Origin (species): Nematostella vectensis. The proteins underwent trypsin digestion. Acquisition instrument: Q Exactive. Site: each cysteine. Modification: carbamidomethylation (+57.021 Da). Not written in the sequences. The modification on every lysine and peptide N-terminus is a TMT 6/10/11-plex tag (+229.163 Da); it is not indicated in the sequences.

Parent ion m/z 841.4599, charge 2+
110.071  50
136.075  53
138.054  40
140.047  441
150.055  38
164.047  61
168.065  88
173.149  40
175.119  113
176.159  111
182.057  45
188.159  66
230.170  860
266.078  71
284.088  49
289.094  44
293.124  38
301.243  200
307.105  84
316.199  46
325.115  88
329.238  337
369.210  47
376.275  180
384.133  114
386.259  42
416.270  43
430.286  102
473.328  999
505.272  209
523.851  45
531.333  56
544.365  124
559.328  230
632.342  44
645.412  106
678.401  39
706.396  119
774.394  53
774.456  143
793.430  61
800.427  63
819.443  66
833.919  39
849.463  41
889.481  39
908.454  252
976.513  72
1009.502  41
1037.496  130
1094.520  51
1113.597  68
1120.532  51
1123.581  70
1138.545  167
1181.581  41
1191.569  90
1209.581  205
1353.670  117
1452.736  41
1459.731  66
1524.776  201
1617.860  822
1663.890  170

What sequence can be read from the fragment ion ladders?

Neutral precursor mass: 1680.905 Da, from m/z 841.4599 at charge 2+.

y series | from C-terminus | start H2O + H+ (19.018):
y1 376.275: +357.257 = K(+229.16)
y2 473.328: +97.053 = P
y3 544.365: +71.037 = A
y4 645.412: +101.047 = T
y5 774.456: +129.044 = E
y6 889.481: +115.025 = D
y7 976.513: +87.032 = S
y8 1123.581: +147.068 = F
y10 1353.670: +230.089 = a gap that may be E + T, or M + V (this step gives no order)
Final y -> MH+: 328.24 = V with the terminal +229.16

Starting from a proton (1.007), the b series reads from the N-terminus:
b1 329.238: +328.231 = V with the terminal +229.16
b2 430.286: +101.048 = T
b3 559.328: +129.042 = E
b4 706.396: +147.068 = F
b5 793.430: +87.034 = S
b6 908.454: +115.024 = D
b7 1037.496: +129.042 = E
b8 1138.545: +101.049 = T
b9 1209.581: +71.036 = A
End of the b ladder to MH+ - H2O: 454.32 = a gap that may be K(+229.16) + P (this step gives no order)

The match is the peptide VTEFSDETAPK. Its calculated mass is 1680.898 Da.

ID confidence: 99%
Marked peaks: y2 = 473.33, tag ion = 230.17, b1 = 329.24, b6 = 908.45, b3 = 559.33, b9 = 1209.58, a1 = 301.24, y1 = 376.28, b8 = 1138.55, y5 = 774.46, b7 = 1037.50, y3 = 544.37, b4 = 706.40, y10 = 1353.67, y4 = 645.41, b2 = 430.29, b9-H2O = 1191.57, y7 = 976.51, y8 = 1123.58, b5 = 793.43, a3 = 531.33, b8-H2O = 1120.53, a9 = 1181.58, a7 = 1009.50, y6 = 889.48, a4 = 678.40